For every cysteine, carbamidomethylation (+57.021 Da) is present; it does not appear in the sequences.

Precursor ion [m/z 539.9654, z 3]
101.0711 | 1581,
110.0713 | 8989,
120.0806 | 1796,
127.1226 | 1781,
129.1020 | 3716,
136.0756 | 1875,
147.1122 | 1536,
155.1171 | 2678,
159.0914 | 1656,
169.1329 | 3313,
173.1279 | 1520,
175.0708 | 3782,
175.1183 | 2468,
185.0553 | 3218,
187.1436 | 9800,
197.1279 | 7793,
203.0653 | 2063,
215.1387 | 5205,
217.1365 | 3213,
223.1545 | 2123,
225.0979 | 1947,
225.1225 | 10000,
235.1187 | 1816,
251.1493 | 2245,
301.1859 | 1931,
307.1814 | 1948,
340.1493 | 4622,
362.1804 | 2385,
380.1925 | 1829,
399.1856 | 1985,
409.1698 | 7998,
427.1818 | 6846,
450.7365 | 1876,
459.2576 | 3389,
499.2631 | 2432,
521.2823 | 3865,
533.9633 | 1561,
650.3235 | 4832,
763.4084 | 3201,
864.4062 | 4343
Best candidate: ELHLKPHLEGAAFR - 99%
Mods: none | Elemental formula: C74H116N22O19 | Theoretical neutral mass: 1616.8787 Da | Error: -2.7 ppm | Intensity explained: 38% | Backbone bonds with an ion: 8 of 13 | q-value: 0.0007 | Source protein: Tripartite motif-containing protein 29 (TRIM29, Q14134)
What each peak is:
H immonium	110.0713
F immonium	120.0806
y1	175.1183
a2	215.1387
b2-H2O	225.1225
b3-H2O	362.1804
b3	380.1925
y8++	450.7365
y12+++	459.2576
y9++	499.2631
y5	521.2823
p-H2O+++	533.9633
y6	650.3235
y7	763.4084

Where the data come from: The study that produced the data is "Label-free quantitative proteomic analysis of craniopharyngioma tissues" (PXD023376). Biological source: Homo sapiens. Conditions of this sample: material: tumor tissue; clinical group: papillary craniopharyngioma. enzyme=trypsin. For these measurements the instrument was Q Exactive Plus and fragmentation was done by HCD.